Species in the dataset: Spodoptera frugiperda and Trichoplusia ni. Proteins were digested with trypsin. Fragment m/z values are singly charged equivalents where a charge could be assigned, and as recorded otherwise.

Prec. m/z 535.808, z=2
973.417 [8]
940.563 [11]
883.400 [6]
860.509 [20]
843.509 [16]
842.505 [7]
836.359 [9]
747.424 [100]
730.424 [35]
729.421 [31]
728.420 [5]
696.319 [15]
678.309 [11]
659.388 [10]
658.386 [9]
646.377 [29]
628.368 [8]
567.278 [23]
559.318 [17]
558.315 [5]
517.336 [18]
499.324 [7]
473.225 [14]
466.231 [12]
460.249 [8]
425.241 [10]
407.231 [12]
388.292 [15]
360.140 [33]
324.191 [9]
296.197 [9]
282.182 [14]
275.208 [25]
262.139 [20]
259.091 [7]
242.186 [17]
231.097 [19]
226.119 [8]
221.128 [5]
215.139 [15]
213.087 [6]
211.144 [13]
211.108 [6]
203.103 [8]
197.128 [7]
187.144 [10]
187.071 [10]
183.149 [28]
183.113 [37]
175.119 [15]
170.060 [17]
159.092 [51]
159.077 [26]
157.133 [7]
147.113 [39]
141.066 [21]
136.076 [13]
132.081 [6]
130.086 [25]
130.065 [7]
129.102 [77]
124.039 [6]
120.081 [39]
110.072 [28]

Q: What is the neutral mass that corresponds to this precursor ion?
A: Computed: 1069.601 Da. Method: (m/z − 1.00728) × 2.

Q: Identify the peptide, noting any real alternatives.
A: (-17.03)-QVITEELKK 99%

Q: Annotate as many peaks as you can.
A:
129.102	y1-H2O
130.086	y1-NH3
147.113	y1
183.113	a2
211.108	b2
275.208	y2
296.197	a3
324.191	b3
360.140	int(TEE)
388.292	y3
407.231	b4-H2O
425.241	b4
473.225	int(ITEE)
499.324	y4-H2O
517.336	y4
628.368	y5-H2O
646.377	y5
729.421	y6-H2O
747.424	y6
842.505	y7-H2O
860.509	y7

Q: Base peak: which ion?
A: m/z 747.424 is assigned as y6, that is, the last 6 residues (TEELKK), charge 1+.